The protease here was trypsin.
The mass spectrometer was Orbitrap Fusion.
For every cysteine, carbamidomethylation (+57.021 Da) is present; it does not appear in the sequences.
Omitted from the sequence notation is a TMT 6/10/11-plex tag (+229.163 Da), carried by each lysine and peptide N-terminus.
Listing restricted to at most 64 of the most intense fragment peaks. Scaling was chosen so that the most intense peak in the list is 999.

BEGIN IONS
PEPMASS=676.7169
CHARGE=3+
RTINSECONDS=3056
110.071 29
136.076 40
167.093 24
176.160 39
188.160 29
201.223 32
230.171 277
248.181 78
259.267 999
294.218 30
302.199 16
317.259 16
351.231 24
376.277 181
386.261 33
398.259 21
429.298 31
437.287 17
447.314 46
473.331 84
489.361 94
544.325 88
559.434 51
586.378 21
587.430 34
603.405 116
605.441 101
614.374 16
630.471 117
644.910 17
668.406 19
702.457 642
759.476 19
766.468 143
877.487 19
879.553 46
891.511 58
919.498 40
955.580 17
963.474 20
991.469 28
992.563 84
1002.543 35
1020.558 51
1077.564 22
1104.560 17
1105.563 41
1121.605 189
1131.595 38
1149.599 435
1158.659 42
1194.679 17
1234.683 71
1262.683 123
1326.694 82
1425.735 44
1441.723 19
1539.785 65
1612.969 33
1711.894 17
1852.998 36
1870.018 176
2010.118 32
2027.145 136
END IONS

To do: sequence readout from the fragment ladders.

Precursor at m/z 676.7169 and 3+, hence neutral mass 2027.129 Da.

From the C-terminus, the y series, with water plus one proton (19.018) as its origin:
y1 376.277: +357.259 = K(+229.16)
y2 489.361: +113.084 = L/I
y3 603.405: +114.044 = N
y4 766.468: +163.063 = Y
y5 879.553: +113.085 = L/I
y(n) 1326.694: +447.141 = residues not identified by this step
y(n) 1441.723: +115.029 = possibly D
Whole peptide (MH+) minus the last y ion: 586.41 = K(+229.16) with the terminal +229.16

b-ion series, N-terminus onward, starting at 1.007 (a proton):
b1 587.430: +586.423 = K(+229.16) with the terminal +229.16
b2 702.457: +115.027 = possibly D
b3 759.476: +57.019 = G
b5 1020.558: +261.082 = a gap consistent with C(+57.02) + T, or M(+15.99) + N
b6 1149.599: +129.041 = E
b7 1262.683: +113.084 = L/I
b9 1539.785: +277.102 = a gap consistent with N + Y
From the final b ion to the full peptide (MH+, water subtracted): 470.34 = a gap consistent with K(+229.16) + L/I

These singly charged ions give only part of the sequence: K{115.027}G{261.082}ELYNLK. Each L may be isoleucine.

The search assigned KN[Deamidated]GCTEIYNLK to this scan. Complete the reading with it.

115.027 Da is N[Deamidated], whose residues add up to 115.027.
261.082 Da is C[Carbamidomethyl]T, whose residues add up to 261.078.
The whole peptide comes to 2027.133 Da, against 2027.129 measured.

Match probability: 99%
Labelled peaks: 136.076 is immonium Y, 230.171 is intact tag, 294.218 is b1²⁺, 376.277 is y1, 489.361 is y2, 559.434 is a1, 586.378 is y3-NH3, 587.430 is b1, 603.405 is y3, 702.457 is b2, 759.476 is b3, 766.468 is y4, 879.553 is y5, 992.563 is a5, 1002.543 is b5-H2O, 1020.558 is b5, 1121.605 is a6, 1131.595 is b6-H2O, 1149.599 is b6, 1234.683 is a7, 1262.683 is b7, 1326.694 is y9, 1441.723 is y10, 1539.785 is b9